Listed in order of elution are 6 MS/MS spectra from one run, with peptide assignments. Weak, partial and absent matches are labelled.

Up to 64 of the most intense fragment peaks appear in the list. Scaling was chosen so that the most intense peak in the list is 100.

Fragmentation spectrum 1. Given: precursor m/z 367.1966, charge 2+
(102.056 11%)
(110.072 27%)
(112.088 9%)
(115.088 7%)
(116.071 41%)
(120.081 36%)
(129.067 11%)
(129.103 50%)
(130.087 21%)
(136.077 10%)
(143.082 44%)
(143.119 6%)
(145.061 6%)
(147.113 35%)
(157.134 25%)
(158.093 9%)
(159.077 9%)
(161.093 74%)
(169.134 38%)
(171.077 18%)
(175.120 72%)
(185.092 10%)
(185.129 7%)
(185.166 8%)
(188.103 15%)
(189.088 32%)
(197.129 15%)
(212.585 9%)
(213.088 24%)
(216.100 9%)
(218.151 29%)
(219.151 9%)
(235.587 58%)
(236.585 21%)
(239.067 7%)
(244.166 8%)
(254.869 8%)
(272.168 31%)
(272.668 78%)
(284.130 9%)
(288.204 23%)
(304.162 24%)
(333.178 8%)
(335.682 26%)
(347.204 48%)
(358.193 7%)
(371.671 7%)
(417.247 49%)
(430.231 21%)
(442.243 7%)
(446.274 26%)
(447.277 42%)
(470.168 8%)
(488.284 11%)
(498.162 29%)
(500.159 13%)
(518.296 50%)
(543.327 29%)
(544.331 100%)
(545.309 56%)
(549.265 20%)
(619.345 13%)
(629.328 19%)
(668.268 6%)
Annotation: y1 = 175.120 | y3 = 417.247 | y2 = 288.204 | imm E = 102.056 | y4 = 488.284 | imm R-NH3 = 112.088 | b2 = 159.077 | y1-NH3 = 158.093 | precursor-H2O(2+) = 358.193
Interpretation: TGSAELR
Assignment confidence: about even, 40%
Could also be: TGSAEIR [about even, 40%]; SGTAELR [less likely, 5%]; anything else [less likely, 15%]

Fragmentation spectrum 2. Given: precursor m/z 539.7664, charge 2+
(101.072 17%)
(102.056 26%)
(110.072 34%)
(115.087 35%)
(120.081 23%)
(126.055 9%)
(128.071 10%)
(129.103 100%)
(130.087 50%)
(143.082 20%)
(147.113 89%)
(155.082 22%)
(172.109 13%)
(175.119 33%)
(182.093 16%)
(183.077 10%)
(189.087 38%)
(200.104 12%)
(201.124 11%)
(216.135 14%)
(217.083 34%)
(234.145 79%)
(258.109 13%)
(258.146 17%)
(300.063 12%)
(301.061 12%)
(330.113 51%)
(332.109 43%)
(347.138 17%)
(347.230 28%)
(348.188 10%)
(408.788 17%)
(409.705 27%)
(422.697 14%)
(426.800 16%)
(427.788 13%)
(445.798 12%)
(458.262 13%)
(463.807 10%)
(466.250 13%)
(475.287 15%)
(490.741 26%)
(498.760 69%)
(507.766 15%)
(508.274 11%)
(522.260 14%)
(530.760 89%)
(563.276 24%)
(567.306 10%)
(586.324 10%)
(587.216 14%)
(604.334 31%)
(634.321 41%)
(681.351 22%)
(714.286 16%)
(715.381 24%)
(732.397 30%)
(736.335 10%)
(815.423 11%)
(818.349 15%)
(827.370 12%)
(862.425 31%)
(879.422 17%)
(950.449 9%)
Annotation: y1-H2O = 129.103 | y1 = 147.113 | precursor-H2O(2+) = 530.760 | y2 = 234.145 | b3-NH3 = 330.113 | y1-NH3 = 130.087 | y5 = 604.334 | y6 = 732.397 | y3 = 347.230 | imm E = 102.056 | b3 = 347.138 | a1 = 101.072 | y7 = 879.422 | b2-H2O = 182.093 | b6-H2O = 714.286 | y4 = 475.287 | precursor-CH4SO(2+) = 507.766 | y2-H2O = 216.135 | b5-NH3 = 587.216 | internal QE = 258.109 | a2 = 172.109 | y4-NH3 = 458.262 | b7-H2O = 827.370 | b2 = 200.104 | internal LS = 201.124 | y7-CH4SO = 815.423 | b2-NH3 = 183.077 | y5-H2O = 586.324 | y8 = 950.449
Interpretation: QAM[Oxidation]QEQLSK
Assignment confidence: almost certain, 99%
Could also be: n/a
Monoisotopic mass: 1077.5125 Da
Organism: Homo sapiens
Likely co-fragmented peptide: SEDIASQSNK [z=2] - b2 = 217.083 | b3 = 332.109 | y3 = 348.188 | y5 = 563.276 | y6 = 634.321 | y8 = 862.425

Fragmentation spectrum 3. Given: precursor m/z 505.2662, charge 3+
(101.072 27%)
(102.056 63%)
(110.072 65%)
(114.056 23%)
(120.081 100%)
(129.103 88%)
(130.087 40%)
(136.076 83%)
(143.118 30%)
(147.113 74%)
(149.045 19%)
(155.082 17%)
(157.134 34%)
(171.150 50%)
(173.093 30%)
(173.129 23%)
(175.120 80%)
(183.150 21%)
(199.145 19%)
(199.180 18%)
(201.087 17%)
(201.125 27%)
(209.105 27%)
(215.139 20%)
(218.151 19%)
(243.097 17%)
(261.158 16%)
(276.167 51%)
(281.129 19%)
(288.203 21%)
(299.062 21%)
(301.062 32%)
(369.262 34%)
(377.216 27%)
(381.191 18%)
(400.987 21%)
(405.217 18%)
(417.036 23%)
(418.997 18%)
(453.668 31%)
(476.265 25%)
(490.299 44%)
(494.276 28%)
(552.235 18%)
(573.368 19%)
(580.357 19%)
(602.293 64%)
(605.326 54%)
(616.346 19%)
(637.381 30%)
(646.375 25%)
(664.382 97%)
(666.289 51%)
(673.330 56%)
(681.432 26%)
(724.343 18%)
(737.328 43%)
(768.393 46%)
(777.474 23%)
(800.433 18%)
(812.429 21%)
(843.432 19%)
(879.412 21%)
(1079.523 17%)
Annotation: b7 = 664.382 | y1 = 175.120 | imm H = 110.072 | y5-CH4SO = 602.293 | imm E = 102.056 | y6-CH4SO = 673.330 | y2 = 276.167 | y5 = 666.289 | y6 = 737.328 | b5 = 494.276 | b2 = 209.105 | b7-H2O = 646.375 | b5-H2O = 476.265 | b8 = 777.474 | y8-CH4SO = 843.432 | y3 = 405.217 | b4 = 381.191
Interpretation: AHATLLGLANM[Oxidation]ETR
Assignment confidence: almost certain, 99%
Could also be: n/a
Monoisotopic mass: 1512.7719 Da
Organism: Homo sapiens

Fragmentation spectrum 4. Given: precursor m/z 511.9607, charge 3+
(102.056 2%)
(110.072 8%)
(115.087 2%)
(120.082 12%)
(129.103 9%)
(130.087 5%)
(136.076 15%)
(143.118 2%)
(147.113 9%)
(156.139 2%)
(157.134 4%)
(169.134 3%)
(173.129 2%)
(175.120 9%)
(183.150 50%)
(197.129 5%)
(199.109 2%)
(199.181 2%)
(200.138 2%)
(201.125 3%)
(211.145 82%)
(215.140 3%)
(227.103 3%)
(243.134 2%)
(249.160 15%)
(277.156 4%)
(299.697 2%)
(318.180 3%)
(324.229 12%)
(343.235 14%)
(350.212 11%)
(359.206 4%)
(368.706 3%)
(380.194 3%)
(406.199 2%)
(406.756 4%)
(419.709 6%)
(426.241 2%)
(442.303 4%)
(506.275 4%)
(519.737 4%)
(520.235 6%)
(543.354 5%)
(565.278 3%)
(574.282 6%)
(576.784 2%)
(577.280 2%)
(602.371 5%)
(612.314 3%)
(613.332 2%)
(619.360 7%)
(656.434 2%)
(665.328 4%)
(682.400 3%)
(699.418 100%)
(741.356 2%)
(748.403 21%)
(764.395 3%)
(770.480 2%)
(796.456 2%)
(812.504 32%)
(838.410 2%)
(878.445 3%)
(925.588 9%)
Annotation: y3 = 343.235 | y1-H2O = 129.103 | y1 = 147.113 | imm H = 110.072 | y5 = 543.354 | y1-NH3 = 130.087 | b6 = 665.328 | y4 = 442.303 | b7 = 764.395 | b3 = 380.194 | b8 = 878.445 | a2 = 215.140 | imm E = 102.056 | y6 = 656.434 | b2 = 243.134 | y7 = 770.480
Interpretation: LEHIDGVNLTVPVK
Assignment confidence: highly likely, 90%
Could also be: n/a
Monoisotopic mass: 1532.8562 Da
Organism: Homo sapiens
Likely co-fragmented peptide: YIEIFPSR [z=2] - y1 = 175.120 | b2 = 277.156 | y3 = 359.206 | b3 = 406.199 | y4 = 506.275 | y5 = 619.360 | y6 = 748.403

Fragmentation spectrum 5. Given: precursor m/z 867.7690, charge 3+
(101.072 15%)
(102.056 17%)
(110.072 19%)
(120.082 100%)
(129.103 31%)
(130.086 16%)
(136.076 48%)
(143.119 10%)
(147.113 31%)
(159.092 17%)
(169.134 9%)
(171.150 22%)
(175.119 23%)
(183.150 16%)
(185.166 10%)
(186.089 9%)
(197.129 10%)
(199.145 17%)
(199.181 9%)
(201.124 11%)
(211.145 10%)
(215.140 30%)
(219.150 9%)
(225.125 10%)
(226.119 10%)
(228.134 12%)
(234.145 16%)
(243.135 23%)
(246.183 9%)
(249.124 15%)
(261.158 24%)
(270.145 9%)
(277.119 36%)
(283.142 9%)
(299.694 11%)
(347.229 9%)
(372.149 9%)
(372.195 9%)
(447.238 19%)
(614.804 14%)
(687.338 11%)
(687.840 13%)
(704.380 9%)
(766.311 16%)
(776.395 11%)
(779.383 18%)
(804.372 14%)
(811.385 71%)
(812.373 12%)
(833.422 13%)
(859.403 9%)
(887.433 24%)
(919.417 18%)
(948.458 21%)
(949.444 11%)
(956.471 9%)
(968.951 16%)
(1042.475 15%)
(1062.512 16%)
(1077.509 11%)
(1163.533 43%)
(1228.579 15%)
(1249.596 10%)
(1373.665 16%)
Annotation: y10 = 1163.533 | y1 = 147.113 | y1-H2O = 129.103 | y2 = 261.158 | b8 = 887.433 | a2 = 171.150 | y8 = 948.458 | y3 = 447.238 | imm E = 102.056 | b2 = 199.145 | imm W = 159.092 | y1-NH3 = 130.086 | y12 = 1373.665 | imm Q = 101.072 | b11 = 1228.579 | y7 = 833.422 | y12(2+) isotope = 687.840 | y12(2+) = 687.338 | y6 = 704.380
Interpretation: VVGQQDLM[Oxidation]INNPLSQDEGSLWNK
Assignment confidence: highly likely, 90%
Could also be: n/a
Monoisotopic mass: 2600.2541 Da
Organism: Homo sapiens

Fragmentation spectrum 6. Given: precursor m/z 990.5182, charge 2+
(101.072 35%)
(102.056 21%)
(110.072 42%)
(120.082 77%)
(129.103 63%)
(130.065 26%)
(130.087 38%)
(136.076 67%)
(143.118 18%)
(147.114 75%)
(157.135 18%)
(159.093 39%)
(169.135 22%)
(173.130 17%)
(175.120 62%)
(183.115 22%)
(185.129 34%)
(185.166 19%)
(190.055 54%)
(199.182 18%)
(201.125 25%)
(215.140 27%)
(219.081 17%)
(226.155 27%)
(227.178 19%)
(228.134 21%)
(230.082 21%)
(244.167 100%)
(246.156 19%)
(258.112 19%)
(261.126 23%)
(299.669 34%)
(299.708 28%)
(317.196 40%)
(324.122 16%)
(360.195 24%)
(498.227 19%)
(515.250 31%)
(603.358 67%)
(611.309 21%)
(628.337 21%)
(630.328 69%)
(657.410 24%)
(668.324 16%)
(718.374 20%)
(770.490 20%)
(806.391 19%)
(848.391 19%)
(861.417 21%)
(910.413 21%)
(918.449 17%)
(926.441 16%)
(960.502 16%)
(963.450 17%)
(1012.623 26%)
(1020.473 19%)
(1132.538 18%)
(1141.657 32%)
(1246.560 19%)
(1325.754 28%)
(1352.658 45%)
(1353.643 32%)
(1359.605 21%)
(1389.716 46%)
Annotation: y1 = 175.120 | y12 = 1389.716 | y3 = 317.196 | imm Q = 101.072 | y10 = 1141.657 | y12-CH4SO = 1325.754 | y9 = 1012.623 | y6 = 657.410 | imm E = 102.056 | b7-CH4SO = 628.337 | y7 = 770.490 | y2 = 246.156
Interpretation: TTM[Oxidation]AGLTM[Oxidation]EELIQLVAAR
Assignment confidence: highly likely, 90%
Could also be: n/a
Monoisotopic mass: 1979.0067 Da
Organism: Homo sapiens

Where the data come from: Organism: Homo sapiens. Conditions of this sample: strain: U-2 OS; material: cells. Protease for the digest: trypsin. Instrument: Q Exactive HF (fragmentation by HCD).